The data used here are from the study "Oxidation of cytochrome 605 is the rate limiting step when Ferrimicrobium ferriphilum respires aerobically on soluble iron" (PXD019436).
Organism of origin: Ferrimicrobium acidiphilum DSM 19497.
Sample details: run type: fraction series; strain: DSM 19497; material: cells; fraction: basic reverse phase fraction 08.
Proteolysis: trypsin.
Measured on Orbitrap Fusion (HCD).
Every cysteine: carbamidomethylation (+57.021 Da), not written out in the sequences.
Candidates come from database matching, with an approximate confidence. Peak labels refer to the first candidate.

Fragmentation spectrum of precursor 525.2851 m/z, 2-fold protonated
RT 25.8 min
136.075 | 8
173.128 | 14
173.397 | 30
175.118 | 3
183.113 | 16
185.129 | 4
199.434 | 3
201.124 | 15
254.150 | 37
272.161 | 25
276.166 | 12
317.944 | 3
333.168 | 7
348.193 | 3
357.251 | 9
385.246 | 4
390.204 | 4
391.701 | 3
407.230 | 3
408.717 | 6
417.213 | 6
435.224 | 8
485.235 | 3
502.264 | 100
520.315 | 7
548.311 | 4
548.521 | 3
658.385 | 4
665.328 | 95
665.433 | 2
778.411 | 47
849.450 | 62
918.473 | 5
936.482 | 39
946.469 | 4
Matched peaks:
| m/z | ion |
|---|---|
| 136.075 | immonium Y |
| 173.128 | a2+ |
| 175.118 | y1+ |
| 183.113 | b2-H2O+ |
| 185.129 | int AL |
| 201.124 | b2+ |
| 254.150 | b3-H2O+ |
| 272.161 | b3+ |
| 276.166 | y2+ |
| 333.168 | y5++ |
| 348.193 | int ALY |
| 357.251 | a4+ |
| 385.246 | b4+ |
| 435.224 | int SALY |
| 485.235 | y4-NH3+ |
| 502.264 | y4+ |
| 520.315 | a5+ |
| 548.311 | b5+ |
| 665.328 | y5+ |
| 778.411 | y6+ |
| 849.450 | y7+ |
| 918.473 | y8-H2O+ |
| 936.482 | y8+ |
Possible sequences: {"LSALYPETR": "confident"}
Modified residues: none | Bonds covered: 7 of 8 | Source protein: GDP-mannose-dependent alpha-(1-6)-phosphatidylinositol monomannoside mannosyltransferase (pimB2, A0A0D8FTE8) | Location: 27-35 | Measured neutral mass: 1048.556 Da